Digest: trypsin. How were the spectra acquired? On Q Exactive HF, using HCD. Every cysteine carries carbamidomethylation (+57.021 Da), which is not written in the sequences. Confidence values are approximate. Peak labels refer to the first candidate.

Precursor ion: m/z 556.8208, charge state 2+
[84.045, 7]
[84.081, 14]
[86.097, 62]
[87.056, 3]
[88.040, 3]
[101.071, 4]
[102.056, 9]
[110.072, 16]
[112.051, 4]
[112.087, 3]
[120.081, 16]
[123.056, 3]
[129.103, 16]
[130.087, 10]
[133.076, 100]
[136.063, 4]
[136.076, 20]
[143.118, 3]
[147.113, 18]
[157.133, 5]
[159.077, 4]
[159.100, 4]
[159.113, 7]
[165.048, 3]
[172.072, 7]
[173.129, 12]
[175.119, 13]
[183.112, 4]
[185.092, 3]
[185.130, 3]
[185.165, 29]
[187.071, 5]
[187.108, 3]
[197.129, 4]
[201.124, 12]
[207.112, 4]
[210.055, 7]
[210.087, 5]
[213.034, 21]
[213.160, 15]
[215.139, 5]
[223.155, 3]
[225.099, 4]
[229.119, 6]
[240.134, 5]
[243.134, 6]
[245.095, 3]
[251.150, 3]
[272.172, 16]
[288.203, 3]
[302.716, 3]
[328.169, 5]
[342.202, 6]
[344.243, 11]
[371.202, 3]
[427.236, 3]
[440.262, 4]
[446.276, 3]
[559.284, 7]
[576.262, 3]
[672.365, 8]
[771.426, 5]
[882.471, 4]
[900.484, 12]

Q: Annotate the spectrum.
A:
147.113,y1 +K
371.202,y3 +HS
559.284,y5 +TS
672.365,y6 +L
771.426,y7 +V
900.484,y8 +E
213.160,b2 +VL
342.202,b3 +E
129.103,y1-H2O
130.087,y1-NH3
328.169,y6-NH3++
882.471,y8-H2O
185.165,a2
84.045,imm E-H2O
84.081,imm K-NH3
86.097,imm L/I
102.056,imm E
110.072,imm H

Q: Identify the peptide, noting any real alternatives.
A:
- VLEVLTSHSK 99%